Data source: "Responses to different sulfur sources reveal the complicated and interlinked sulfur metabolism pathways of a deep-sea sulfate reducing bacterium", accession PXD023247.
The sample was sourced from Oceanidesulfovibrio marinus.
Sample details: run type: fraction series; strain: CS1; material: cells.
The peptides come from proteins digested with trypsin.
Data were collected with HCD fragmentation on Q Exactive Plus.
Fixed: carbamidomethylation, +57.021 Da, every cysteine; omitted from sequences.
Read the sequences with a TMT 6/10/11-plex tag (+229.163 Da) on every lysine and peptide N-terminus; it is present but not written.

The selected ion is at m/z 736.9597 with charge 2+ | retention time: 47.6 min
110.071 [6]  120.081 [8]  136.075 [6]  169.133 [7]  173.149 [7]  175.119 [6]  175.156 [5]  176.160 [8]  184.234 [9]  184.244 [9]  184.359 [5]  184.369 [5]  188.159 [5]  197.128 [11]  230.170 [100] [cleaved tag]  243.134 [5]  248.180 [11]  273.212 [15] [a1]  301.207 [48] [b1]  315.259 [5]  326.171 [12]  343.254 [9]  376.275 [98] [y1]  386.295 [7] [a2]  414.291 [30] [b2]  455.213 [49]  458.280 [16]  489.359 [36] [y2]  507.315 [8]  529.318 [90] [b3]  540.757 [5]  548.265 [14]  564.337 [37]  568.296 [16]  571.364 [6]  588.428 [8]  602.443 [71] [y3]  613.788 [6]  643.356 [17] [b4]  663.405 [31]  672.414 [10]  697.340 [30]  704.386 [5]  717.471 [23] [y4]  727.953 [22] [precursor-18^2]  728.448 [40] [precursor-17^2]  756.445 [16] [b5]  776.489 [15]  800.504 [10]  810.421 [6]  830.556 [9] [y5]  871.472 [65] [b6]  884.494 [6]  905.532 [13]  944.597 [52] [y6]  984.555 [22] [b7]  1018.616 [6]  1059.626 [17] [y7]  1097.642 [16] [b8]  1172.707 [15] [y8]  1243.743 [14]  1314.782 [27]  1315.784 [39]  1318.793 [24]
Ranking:
1. ALDNLDILK - 99%
Mods: only the fixed ones
Formula: C61[13C]8H119N13[15N]2O19
Calculated monoisotopic mass: 1471.9016 Da
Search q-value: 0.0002
Species: Oceanidesulfovibrio marinus
Residues whose order the peaks leave open: none
Probable co-eluting peptide: IDITPDVLK (2+, m/z 736.46): b2 458.280, b3 571.364, y3 588.428, b4 672.414, y5 800.504, b6 884.494